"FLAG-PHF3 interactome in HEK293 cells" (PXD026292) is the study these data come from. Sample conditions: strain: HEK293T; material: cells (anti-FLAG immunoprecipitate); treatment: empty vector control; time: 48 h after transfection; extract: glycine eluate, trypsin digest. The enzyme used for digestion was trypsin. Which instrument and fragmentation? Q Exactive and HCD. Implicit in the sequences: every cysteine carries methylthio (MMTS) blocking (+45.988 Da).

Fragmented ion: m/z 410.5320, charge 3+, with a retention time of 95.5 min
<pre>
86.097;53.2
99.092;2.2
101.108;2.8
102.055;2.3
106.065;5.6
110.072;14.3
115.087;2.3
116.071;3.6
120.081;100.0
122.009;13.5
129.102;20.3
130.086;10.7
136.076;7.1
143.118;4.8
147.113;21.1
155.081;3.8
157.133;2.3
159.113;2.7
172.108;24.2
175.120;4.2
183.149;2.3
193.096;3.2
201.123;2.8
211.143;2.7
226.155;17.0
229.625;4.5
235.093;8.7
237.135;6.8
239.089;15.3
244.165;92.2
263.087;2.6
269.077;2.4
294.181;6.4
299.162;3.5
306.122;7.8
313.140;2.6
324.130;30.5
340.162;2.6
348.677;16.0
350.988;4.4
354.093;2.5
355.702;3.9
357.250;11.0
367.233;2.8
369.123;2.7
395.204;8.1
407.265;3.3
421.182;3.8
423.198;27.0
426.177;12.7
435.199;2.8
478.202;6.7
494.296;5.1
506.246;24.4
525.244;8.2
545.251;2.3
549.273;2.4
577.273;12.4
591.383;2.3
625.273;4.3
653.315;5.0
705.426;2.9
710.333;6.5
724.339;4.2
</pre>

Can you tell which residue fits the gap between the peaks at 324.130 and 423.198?
A difference of 99.068 is observed; it matches valine (V), residue mass 99.068.

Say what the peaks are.
  147.113 y1
  244.165 y2
  357.250 y3
  506.246 y4
  653.315 y5
  710.333 y6
  324.130 b3
  423.198 b4
  577.273 b6
  724.339 b7
  129.102 y1-H2O
  130.086 y1-NH3
  226.155 y2-H2O
  306.122 b3-H2O
  395.204 a4
  155.081 internal-PG
  183.149 internal-LP-CO
  211.143 internal-LP
  235.093 internal-CL-CO
  237.135 internal-HV
  263.087 internal-CL
  354.093 internal-GFC
  86.097 L/I immonium
  101.108 K immonium
  102.055 E immonium
  110.072 H immonium
  120.081 F immonium

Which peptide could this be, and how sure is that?
GEHVPGFCLPK (confident, 99%)

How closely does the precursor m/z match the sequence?
We calculate m/z 410.5317, so the error is +0.7 ppm.

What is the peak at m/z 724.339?
m/z 724.339 is b7: the first 7 residues (GEHVPGF), charge 1+.